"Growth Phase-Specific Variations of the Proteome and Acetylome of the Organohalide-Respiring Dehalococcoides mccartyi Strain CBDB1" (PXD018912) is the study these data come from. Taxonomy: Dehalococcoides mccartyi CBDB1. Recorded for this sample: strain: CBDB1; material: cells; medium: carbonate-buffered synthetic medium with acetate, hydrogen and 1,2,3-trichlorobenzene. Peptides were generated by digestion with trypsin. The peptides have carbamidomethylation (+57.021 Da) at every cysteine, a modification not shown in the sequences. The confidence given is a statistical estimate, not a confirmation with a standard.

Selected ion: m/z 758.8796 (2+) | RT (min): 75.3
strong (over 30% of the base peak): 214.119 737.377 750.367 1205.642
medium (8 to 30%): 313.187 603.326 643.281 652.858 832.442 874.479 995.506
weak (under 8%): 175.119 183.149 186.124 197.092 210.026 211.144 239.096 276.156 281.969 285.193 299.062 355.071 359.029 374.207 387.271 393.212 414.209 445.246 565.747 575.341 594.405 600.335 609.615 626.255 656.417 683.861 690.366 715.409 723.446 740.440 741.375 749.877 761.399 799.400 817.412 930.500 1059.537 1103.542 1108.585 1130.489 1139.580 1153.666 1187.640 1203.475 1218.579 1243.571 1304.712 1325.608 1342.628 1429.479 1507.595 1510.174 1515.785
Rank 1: [Carbamyl]-VRDNDNPFELVR [75%] or none of these [25%]
Precursor neutral mass: 1515.745 Da
Ions assigned: 175.119 is y1; 387.271 is y3; 414.209 is b3; 565.747 is b9²⁺; 626.255 is b5-NH3; 643.281 is b5; 749.877 is parent-H2O²⁺; 750.367 is parent-NH3²⁺; 874.479 is y7; 1103.542 is y9; 1130.489 is b9; 1218.579 is y10; 1243.571 is b10; 1325.608 is b11-NH3; 1342.628 is b11